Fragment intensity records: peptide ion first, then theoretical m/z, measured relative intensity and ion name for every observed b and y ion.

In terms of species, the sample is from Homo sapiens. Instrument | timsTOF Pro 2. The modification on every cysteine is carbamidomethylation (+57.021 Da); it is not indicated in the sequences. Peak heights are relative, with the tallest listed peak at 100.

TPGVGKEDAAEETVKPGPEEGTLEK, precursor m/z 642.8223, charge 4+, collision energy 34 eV
256.1292 14 b3
355.1976 26 b4
392.6954 94 b8^2+
428.2140 100 b9^2+
451.7269 59 y8^2+
463.7325 10 b10^2+
528.2538 54 b11^2+
528.7640 62 y10^2+
540.3140 21 b6
547.3086 52 y5
592.7751 44 b12^2+
592.8115 72 y11^2+
642.3457 50 y12^2+
643.2990 46 b13^2+
669.3566 53 b7
676.3512 39 y6
692.8696 54 y13^2+
757.3909 59 y14^2+
805.3938 66 y7
855.4207 48 b9
857.4307 31 y16^2+
882.4442 25 b18^2+
892.9493 52 y17^2+
902.4465 52 y8
926.4578 38 b10
946.9655 39 b19^2+
950.4627 49 y18^2+
959.4680 36 y9
1014.9840 36 y19^2+
1055.5004 68 b11
1056.5208 41 y10
1107.5422 53 y21^2+
1184.5430 42 b12

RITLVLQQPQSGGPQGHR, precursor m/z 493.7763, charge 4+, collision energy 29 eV
270.1924 18 b2
312.1779 45 y2
348.7420 54 b6^2+
354.6805 60 y7^2+
369.1993 60 y3
398.1964 42 y8^2+
484.3242 35 b4
497.2579 70 y4
510.7521 100 y10^2+
583.3926 83 b5
594.3107 27 y5
638.8107 42 y12^2+
651.3322 39 y6
696.4767 61 b6
708.3536 42 y7
795.3856 44 y8
824.5353 34 b7
923.4442 22 y9
952.5938 17 b8
1020.4969 27 y10

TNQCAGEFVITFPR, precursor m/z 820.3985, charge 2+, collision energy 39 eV
272.1717 100 y2
419.2401 90 y3
520.2878 38 y4
633.3719 60 y5
732.4403 38 y6
879.5087 75 y7
1065.5728 42 y9

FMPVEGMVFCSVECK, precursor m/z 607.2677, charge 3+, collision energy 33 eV
268.1309 51 y4^2+
279.1162 53 b2
307.1435 29 y2
436.1860 31 y3
465.1964 100 y7^2+
535.2545 31 y4
622.2865 31 y5
661.3014 53 b6
771.3435 38 y13^2+
782.3171 63 y6
792.3419 42 b7
891.4103 34 b8
929.3856 35 y7
1159.4945 26 y9

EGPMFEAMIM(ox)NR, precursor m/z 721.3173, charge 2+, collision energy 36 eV
415.1646 49 b4
436.1973 33 y3
549.2814 100 y4
562.2330 53 b5
680.3218 80 y5
691.2756 36 b6
751.3589 63 y6
762.3127 34 b7
880.4016 47 y7
1027.4700 95 y8
1158.5104 19 y9

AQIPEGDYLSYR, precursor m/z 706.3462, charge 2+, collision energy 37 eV
313.1870 68 b3
425.2143 21 y3
538.2984 28 y4
701.3617 33 y5
873.4101 29 y7
874.3941 26 b8
1002.4527 15 y8
1099.5055 100 y9
1212.5895 29 y10

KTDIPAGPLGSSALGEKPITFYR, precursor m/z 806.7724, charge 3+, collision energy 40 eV
345.1768 38 b3
390.7162 88 b8^2+
458.2609 94 b4
527.2900 47 y8^2+
586.2984 84 y4
626.3508 58 b6
654.8615 97 b14^2+
683.3723 40 b7
763.4041 91 y14^2+
780.4250 80 b8
796.4352 65 y6
811.9410 54 b17^2+
868.4725 18 y16^2+
893.5091 58 b9
924.5302 66 y7
981.0282 100 y19^2+
1037.5626 25 b11
1110.5942 45 y9
1122.5991 89 b22^2+
1124.5946 55 b12
1308.7158 48 b14
1525.8009 44 y14

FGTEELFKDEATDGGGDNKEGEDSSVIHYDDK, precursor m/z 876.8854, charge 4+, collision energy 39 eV
262.1397 42 y2
435.1874 37 b4
488.7404 55 y8^2+
532.2563 49 y9^2+
540.2300 17 y4
564.2300 58 b5
634.2957 50 b11^2+
677.2889 39 y5
677.3141 34 b6
742.3330 9 b13^2+
747.3232 59 y13^2+
790.3730 32 y6
799.3545 52 b15^2+
868.3921 62 y15^2+
885.3787 54 b17^2+
889.4414 30 y7
952.4775 51 b8
954.4163 72 y17^2+
1006.4476 64 b19^2+
1011.4378 51 y19^2+
1063.5055 16 y9
1068.9513 28 y20^2+
1154.9937 42 y22^2+
1164.0010 100 b22^2+
1196.5470 23 b10
1267.5841 19 b11
1308.5464 37 b25^2+
1364.5964 22 y12

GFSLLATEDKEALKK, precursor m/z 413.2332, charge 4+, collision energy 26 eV
292.1292 76 b3
459.3289 42 y4
518.2973 73 b5
531.2955 88 y9^2+
566.8140 100 y10^2+
588.3715 38 y5
623.3561 82 y11^2+
679.8981 72 y12^2+
716.4665 47 y6
831.4935 19 y7
960.5360 35 y8
1061.5837 66 y9
1132.6208 49 y10